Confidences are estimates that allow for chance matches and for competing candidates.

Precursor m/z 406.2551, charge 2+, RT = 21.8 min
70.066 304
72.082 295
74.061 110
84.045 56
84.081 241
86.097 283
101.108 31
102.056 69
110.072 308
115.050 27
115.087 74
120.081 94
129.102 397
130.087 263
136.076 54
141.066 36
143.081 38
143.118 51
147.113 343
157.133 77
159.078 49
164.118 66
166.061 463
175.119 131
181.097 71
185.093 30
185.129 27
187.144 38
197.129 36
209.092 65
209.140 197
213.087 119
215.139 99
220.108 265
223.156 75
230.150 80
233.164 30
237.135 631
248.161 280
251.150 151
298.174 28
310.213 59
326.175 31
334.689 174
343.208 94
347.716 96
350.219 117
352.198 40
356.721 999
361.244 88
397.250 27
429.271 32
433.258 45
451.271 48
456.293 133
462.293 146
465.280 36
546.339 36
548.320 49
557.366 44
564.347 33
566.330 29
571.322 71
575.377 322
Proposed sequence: VHLTLTK
Assignment confidence: 0.99
Mods: none
Elemental formula: C37H66N10O10
Calculated mass: 810.4963 Da
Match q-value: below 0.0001
Stretches of unproven order: none
Annotated peaks:
- 356.721: y6(2+)
- 237.135: b2
- 129.102: y1-H2O
- 147.113: y1
- 575.377: y5
- 110.072: Imm-H
- 72.082: Imm-V
- 86.097: Imm-L/I
- 248.161: y2
- 130.087: y1-NH3
- 84.081: Imm-K-NH3
- 209.140: a2
- 251.150: int(HL)
- 462.293: y4
- 350.219: b3
- 74.061: Imm-T
- 215.139: int(LT)
- 347.716: y6-H2O(2+)
- 361.244: y3
- 230.150: y2-H2O
- 223.156: int(HL-CO)
- 451.271: b4
- 433.258: b4-H2O
- 557.366: y5-H2O
- 352.198: int(HLT)
- 187.144: int(LT-CO)
- 465.280: int(HLTL)
- 546.339: b5-H2O
- 197.129: int(LT-H2O)
- 564.347: b5
- 429.271: int(LTLT)
- 101.108: Imm-K
- 397.250: p-H2O(2+)

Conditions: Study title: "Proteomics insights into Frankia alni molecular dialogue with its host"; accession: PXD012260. In terms of species, the sample is from Frankia alni ACN14a. The sample: strain: ACN14a. The sample was digested using trypsin. Acquired on Q Exactive.